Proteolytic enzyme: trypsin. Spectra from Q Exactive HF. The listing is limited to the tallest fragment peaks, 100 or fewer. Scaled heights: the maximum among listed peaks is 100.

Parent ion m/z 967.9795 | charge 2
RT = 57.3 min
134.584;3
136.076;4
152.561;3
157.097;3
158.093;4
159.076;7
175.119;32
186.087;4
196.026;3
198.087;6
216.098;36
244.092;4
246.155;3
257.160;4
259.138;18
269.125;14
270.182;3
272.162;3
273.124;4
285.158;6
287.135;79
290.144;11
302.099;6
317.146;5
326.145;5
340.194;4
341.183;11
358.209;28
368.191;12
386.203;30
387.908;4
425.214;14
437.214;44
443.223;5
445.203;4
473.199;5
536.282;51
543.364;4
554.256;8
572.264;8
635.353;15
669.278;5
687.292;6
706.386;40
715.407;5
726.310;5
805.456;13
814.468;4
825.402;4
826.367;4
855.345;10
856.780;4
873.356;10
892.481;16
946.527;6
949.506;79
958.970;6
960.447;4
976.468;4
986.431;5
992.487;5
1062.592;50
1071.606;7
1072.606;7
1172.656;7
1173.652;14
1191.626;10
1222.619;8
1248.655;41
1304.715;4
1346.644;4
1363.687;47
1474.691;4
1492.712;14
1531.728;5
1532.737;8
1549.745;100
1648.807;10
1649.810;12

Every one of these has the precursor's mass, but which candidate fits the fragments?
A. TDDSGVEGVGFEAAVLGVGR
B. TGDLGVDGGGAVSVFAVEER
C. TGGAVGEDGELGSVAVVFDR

Best fit: C
Totals of matched b and y ions: 1 for A, 2 for B and 25 for C.

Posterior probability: 0.99
Fragment annotation: 1549.75: y15; 949.51: y9; 287.14: b4; 536.28: y4; 1062.59: y10; 1363.69: y13; 437.21: y3; 1248.66: y12; 706.39: y6; 216.10: b3; 175.12: y1; 386.20: b5; 358.21: a5; 259.14: a4; 892.48: y8; 635.35: y5; 1492.71: y14; 425.21: b6-H2O; 269.13: b4-H2O; 805.46: y7; 1649.81: y16 isotope; 368.19: b5-H2O; 290.14: y2; 1191.63: y11; 1648.81: y16; 855.35: b10-H2O; 873.36: b10; 1532.74: y15-H2O isotope; 572.26: b7; 554.26: b7-H2O; 159.08: b2; 302.10: int(GED); 687.29: b8; 958.97: prec-H2O^2; 285.16: int(GGAV); 198.09: b3-H2O; 986.43: b11; 443.22: b6; 726.31: b9-H2O; 1531.73: y15-H2O; 669.28: b8-H2O; 186.09: int(GGA); 1346.64: y13-NH3; 158.09: y1-NH3; 270.18: int(VAV); 157.10: int(VG)